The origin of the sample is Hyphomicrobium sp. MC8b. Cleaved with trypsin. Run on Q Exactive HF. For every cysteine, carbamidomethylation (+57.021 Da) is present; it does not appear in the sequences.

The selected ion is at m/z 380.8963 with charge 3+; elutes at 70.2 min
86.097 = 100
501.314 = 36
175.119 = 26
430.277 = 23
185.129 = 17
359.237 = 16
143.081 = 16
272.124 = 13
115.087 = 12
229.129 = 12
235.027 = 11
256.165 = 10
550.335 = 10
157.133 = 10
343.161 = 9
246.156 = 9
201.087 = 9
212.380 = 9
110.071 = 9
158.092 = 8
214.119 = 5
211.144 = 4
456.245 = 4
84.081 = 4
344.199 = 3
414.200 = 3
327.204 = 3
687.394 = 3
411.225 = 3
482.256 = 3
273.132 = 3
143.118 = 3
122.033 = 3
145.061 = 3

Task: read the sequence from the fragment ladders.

The precursor at m/z 380.8963, charge 3+, has a neutral mass of 1139.667 Da.

For the y series, read from the C-terminus and start from water plus a proton (19.018):
y1 175.119: +156.101 = R
y2 246.156: +71.037 = A
y3 359.237: +113.081 = L/I
y4 430.277: +71.040 = A
y5 501.314: +71.037 = A
Subtracting the last y ion from MH+: 639.36 = an unassigned stretch

In the b series, reading runs from the N-terminus and begins at a proton (1.007):
b2 185.129: +184.122 = a gap that may be A + L/I (this step gives no order)
b3 256.165: +71.036 = A
b4 327.204: +71.039 = A
b5 456.245: +129.041 = E

Across the two ladders, b 456.245 to the complement of y 501.314: 184.12 = a gap that may be A + L/I (this step gives no order)

Sequence with mass gaps: (184.122 Da)AAE(184.12 Da)AALAR. Each L may be isoleucine.

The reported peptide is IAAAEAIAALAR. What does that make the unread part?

Gap 184.122 -> IA (184.121)
Gap 184.12 -> AI (184.121)
Whole peptide: calculated 1139.666 Da, measured 1139.667.

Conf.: confident
Ion assignments: immonium L/I at 86.097 | internal-AA-CO at 115.087 | internal-AA at 143.081 | a2 at 157.133 | y1-NH3 at 158.092 | y1 at 175.119 | b2 at 185.129 | internal-AE at 201.087 | internal-AAA at 214.119 | y2-NH3 at 229.129 | y2 at 246.156 | b3 at 256.165 | internal-AAE at 272.124 | b4 at 327.204 | internal-AAAE at 343.161 | y3 at 359.237 | y4 at 430.277 | b5 at 456.245 | y5 at 501.314